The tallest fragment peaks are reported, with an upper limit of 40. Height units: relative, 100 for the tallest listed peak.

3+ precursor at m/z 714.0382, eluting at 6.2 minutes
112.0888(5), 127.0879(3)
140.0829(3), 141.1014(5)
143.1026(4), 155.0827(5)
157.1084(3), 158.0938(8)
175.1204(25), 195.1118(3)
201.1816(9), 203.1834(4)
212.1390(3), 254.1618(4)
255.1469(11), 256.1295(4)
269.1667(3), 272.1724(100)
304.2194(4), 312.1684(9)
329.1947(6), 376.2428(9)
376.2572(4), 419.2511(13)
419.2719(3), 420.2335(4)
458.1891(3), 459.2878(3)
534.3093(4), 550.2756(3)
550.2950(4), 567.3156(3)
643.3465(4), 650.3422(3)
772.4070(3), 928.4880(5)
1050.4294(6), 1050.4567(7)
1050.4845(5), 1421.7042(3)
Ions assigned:
y1-H2O	157.1084
y1-NH3	158.0938
y1	175.1204
internal TGP	256.1295
y3-NH3	312.1684
y3	329.1947
b1	376.2428
b2-H2O	459.2878
b3	534.3093
y7	643.3465
y8	772.4070
y9	928.4880
y15-NH3	1421.7042
Matches:
- (itraq8)-ATGPAPGPSGDRETAAAPGR (confidence 0.90)
Calculated monoisotopic mass: 2139.0975 Da
Cleavages seen: 7 of 19
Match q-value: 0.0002
Protein's organism: Rattus norvegicus
Measured neutral mass: 2139.093 Da

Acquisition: Species sampled: Rattus norvegicus. Sample details: strain: Sprague-Dawley; material: whole brain tissue; time: 24 h after surgery; mixed groups: cecal ligation and puncture sepsis and sham surgery. Digestion was done with trypsin. Tandem mass spectra were obtained on TripleTOF 5600.